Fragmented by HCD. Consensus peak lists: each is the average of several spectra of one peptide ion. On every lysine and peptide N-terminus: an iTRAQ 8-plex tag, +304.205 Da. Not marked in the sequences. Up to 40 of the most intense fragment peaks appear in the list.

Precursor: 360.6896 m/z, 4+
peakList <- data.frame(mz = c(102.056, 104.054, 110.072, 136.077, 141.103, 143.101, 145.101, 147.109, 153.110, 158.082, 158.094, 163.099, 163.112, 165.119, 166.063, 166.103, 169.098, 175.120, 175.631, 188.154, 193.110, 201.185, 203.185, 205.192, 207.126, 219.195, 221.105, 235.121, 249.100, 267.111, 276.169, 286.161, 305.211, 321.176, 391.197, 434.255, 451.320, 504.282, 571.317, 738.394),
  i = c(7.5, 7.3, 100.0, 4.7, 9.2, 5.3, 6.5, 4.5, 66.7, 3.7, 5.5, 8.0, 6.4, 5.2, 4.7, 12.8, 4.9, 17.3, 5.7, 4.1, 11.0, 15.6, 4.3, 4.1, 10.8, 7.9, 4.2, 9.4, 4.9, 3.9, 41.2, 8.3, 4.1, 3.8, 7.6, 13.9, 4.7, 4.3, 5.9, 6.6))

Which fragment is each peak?
- 175.120: y1
- 276.169: y2
- 391.197: y3
- 504.282: y4
- 321.176: y5++
- 738.394: y6
- 434.255: b1
- 571.317: b2
- 286.161: b2++
- 158.094: y1-NH3
- 207.126: int PH-CO
- 235.121: int PH
- 102.056: imm. E
- 104.054: imm. M
- 110.072: imm. H
- 305.211: cleaved tag

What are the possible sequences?
EHMPHIDTR
How sure: confident, 99%